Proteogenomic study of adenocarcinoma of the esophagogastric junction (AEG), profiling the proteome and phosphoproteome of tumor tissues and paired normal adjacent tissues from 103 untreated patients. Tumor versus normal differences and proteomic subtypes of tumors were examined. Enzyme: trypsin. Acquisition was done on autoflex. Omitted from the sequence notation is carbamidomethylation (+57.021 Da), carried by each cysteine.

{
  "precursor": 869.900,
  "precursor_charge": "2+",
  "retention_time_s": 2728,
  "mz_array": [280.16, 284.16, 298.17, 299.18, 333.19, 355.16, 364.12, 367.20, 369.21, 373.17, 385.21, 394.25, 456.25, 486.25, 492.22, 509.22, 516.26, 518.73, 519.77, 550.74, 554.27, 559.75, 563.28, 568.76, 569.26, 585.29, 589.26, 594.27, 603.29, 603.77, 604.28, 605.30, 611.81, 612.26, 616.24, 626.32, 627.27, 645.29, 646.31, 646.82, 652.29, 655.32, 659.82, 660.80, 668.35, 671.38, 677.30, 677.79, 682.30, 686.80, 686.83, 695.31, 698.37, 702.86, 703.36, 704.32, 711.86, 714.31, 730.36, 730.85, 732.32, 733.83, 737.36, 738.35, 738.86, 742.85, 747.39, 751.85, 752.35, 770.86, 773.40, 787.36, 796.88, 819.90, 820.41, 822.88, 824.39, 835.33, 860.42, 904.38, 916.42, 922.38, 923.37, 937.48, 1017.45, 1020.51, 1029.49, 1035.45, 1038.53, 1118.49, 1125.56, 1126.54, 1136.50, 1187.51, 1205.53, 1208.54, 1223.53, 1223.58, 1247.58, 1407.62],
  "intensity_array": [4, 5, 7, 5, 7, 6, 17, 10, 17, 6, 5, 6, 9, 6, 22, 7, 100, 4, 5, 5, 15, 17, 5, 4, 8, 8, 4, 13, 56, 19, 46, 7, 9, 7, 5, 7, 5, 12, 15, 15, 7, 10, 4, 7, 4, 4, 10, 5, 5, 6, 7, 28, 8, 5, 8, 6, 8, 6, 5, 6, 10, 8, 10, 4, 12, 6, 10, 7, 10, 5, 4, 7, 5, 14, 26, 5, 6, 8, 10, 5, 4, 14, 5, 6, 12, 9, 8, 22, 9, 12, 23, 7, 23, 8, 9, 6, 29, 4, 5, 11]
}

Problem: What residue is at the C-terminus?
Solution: That is glutamate (E).

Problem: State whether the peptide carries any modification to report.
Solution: Yes. To report: phosphorylation on S1.

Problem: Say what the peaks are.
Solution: y5 at 516.26 | y6 at 603.29 | b11 at 1223.53 | b13-H2O^2 at 695.31 | b10 at 1136.50 | b11-H3PO4 at 1125.56 | b9 at 1035.45 | b4 at 492.22 | b11-NH3^2 at 603.77 | b10-H2O^2 at 559.75 | int PSIA at 369.21 | b3 at 364.12 | b8 at 922.38 | b10-H2O at 1118.49 | b9-H2O at 1017.45 | int PMDSIT at 645.29 | b13 at 1407.62 | b15-H3PO4^2 at 747.39 | b7-H3PO4 at 737.36 | b14-NH3^2 at 752.35 | b13-H3PO4^2 at 655.32 | b11-H2O at 1205.53 | b10-H3PO4 at 1038.53 | b12-H3PO4^2 at 611.81 | y6-H2O at 585.29 | b7 at 835.33 | b14-H3PO4^2 at 711.86 | b9-H2O^2 at 509.22 | b11^2 at 612.26 | b14-H2O^2 at 751.85 | b12^2 at 660.80 | b12-NH3^2 at 652.29 | b15-H2O^2 at 787.36 | b9-H3PO4 at 937.48 | b8-H3PO4 at 824.39 | int TSPS at 373.17 | b4-H3PO4 at 394.25 | b13^2 at 704.32 | int SPSI at 385.21 | b8-H2O at 904.38 | b11-H3PO4^2 at 563.28 | b10-H3PO4^2 at 519.77 | y12 at 1247.58 | b5 at 589.26 | b10^2 at 568.76

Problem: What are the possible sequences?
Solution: S(ph)PVKPMDSITSPSIAE, probability 0.99

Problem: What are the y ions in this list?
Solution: y5, y6 and y12.

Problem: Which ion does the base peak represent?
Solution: m/z 516.26 corresponds to y5, i.e. the last 5 residues (PSIAE), charge 1+.

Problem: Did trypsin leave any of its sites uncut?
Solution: There are none.